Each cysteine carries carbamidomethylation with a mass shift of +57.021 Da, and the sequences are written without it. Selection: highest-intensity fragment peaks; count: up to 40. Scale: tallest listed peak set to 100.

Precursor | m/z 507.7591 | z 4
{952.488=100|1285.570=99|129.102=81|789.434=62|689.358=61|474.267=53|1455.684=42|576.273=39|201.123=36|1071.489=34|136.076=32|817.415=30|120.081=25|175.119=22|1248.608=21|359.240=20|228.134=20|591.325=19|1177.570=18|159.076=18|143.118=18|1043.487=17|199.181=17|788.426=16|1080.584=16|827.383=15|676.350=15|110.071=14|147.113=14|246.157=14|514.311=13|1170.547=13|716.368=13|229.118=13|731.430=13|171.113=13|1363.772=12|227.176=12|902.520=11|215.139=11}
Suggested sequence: AVDHEVEGPHVDIGVDLAR
Match confidence: 99%
Modifications: none | Elemental formula: C87H138N26O30 | Precursor error: +0.0 ppm | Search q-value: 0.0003 | Observed mass: 2027.007 Da | Residues whose order the peaks leave open: A1-V2, D3-V6, E7-H10, I13-G14
Peak annotations: 175.119 [y1], 246.157 [y2], 359.240 [y3], 474.267 [y4], 689.358 [y13^2], 171.113 [b2], 1071.489 [b10], 1170.547 [b11], 1285.570 [b12], 1455.684 [b14], 143.118 [a2], 1043.487 [a10], 110.071 [imm(H)]

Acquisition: Cleavage enzyme: trypsin. Data acquired on Orbitrap Exploris 480.